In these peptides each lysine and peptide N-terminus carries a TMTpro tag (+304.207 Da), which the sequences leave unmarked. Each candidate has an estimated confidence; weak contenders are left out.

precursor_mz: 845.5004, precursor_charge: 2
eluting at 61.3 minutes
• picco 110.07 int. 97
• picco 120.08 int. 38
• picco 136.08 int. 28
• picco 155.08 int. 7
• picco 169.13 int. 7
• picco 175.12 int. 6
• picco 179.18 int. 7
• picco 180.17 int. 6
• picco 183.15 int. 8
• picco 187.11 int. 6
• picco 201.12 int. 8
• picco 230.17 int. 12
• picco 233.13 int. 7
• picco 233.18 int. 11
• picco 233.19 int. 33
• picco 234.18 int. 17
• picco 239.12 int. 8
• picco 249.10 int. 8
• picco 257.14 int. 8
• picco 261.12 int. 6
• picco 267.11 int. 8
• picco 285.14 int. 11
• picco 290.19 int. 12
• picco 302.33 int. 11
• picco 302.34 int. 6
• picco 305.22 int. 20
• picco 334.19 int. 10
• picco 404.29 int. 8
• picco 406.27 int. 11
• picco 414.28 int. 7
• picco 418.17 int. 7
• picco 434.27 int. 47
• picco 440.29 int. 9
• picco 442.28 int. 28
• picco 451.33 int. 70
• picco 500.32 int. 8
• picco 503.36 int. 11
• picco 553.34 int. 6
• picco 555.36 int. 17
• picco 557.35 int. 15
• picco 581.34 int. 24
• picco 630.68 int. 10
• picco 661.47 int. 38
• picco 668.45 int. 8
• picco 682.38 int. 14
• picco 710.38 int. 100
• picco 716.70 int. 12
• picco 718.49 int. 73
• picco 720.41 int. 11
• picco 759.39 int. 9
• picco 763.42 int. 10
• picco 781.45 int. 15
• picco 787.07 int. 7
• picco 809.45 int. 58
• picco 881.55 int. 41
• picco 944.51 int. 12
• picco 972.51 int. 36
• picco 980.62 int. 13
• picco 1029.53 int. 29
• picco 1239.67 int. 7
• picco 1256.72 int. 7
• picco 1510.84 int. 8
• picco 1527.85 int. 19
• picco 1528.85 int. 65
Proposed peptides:
#1 EFEVYGPIK (0.99)
Modifications: only the fixed ones | Precursor mass error: +13.5 ppm | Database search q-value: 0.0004 | Protein: U1 small nuclear ribonucleoprotein 70 kDa (Snrnp70, Q62376)
Fragment ions:
b3: 710.38
y4: 718.49
y1: 451.33
b4: 809.45
b1: 434.27
y5: 881.55
imm(F): 120.08
y3: 661.47
b5: 972.51
b6: 1029.53
imm(Y): 136.08
b2: 581.34
a4: 781.45
a3: 682.38
y6: 980.62
a5: 944.51
a1: 406.27
b8: 1239.67
y8: 1256.72
int GP: 155.08
a2: 553.34

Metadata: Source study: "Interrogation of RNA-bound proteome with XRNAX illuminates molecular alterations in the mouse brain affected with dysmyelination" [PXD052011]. The biological source of the sample is Mus musculus. Recorded for this sample: material: whole brain. Proteins were digested with trypsin. Acquisition: HCD on Q Exactive HF-X.